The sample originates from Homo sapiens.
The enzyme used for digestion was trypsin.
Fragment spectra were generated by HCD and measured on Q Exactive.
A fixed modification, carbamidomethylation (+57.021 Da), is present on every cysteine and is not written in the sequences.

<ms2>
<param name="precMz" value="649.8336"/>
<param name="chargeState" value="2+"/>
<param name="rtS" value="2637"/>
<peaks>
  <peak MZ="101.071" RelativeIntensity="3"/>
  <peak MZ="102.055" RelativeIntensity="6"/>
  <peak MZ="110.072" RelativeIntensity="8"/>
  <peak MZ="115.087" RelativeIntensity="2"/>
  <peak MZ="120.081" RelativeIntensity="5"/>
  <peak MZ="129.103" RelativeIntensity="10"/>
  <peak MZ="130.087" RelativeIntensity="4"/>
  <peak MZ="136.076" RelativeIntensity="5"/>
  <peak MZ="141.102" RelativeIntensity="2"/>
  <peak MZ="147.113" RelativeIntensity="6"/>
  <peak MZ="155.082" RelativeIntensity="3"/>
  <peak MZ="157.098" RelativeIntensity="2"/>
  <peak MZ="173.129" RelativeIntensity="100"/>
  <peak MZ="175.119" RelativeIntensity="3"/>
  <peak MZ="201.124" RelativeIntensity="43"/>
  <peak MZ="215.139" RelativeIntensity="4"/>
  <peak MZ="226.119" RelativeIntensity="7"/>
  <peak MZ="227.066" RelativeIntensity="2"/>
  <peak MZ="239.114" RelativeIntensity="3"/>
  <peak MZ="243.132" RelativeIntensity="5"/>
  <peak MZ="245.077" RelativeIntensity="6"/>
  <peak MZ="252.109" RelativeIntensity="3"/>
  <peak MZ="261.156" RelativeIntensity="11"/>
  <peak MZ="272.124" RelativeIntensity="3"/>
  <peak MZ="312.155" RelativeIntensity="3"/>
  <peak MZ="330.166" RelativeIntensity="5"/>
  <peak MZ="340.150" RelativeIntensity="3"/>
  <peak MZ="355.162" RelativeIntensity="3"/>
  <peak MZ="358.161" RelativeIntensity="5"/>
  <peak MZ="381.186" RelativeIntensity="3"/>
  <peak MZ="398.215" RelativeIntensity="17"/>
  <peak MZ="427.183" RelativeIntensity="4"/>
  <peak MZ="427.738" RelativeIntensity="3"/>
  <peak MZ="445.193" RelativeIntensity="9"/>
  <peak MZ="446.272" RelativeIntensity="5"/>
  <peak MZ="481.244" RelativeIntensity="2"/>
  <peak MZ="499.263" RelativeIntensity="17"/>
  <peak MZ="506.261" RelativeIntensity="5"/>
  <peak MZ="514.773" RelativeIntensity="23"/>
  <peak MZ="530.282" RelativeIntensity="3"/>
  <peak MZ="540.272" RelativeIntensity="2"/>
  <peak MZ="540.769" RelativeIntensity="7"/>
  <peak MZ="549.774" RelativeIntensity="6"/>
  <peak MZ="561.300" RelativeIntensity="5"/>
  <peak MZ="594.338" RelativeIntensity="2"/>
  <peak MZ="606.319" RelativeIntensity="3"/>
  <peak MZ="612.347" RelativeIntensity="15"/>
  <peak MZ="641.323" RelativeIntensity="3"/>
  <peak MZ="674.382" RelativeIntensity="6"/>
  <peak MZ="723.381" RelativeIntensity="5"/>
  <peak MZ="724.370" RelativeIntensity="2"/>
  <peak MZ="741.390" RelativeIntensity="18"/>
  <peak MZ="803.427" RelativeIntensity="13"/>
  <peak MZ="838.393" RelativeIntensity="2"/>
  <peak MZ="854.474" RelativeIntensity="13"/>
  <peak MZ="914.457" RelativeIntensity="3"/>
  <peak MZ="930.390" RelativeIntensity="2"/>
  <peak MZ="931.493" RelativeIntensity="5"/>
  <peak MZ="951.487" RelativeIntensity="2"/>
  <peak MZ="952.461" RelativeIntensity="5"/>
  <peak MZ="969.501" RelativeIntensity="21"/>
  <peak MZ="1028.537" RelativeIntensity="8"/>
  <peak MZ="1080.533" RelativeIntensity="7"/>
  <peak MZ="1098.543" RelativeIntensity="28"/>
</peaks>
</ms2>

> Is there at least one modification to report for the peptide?
Modified: yes (deamidation on Q6).

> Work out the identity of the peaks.
* 147.113 = y1 +K
* 261.156 = y2 +N
* 398.215 = y3 +H
* 499.263 = y4 +T
* 612.347 = y5 +L
* 741.390 = y6 +Q[+0.9840]
* 854.474 = y7 +L
* 427.738 = y7(2+)
* 969.501 = y8 +D
* 1098.543 = y9 +E
* 549.774 = y9(2+)
* 606.319 = y10(2+) +L
* 201.124 = b2 +SL
* 330.166 = b3 +E
* 445.193 = b4 +D
* 129.103 = y1-H2O
* 130.087 = y1-NH3
* 381.186 = y3-NH3
* 594.338 = y5-H2O
* 723.381 = y6-H2O
* 724.370 = y6-NH3
* 951.487 = y8-H2O
* 1080.533 = y9-H2O
* 540.769 = y9-H2O(2+)
* 312.155 = b3-H2O
* 427.183 = b4-H2O
* 540.272 = b5-H2O
* 173.129 = a2
* 641.323 = parent-NH3(2+)
* 215.139 = internal-LT
* 227.066 = internal-ED-H2O
* 239.114 = internal-TH
* 243.132 = internal-LE
* 245.077 = internal-ED
* 252.109 = internal-HN
* 340.150 = internal-LED-H2O
* 358.161 = internal-LED
* 481.244 = internal-Q[+0.9840]LTH
* 102.055 = E immonium
* 110.072 = H immonium

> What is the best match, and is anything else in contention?
1) SLEDLQ[+0.9840]LTHNK - very strong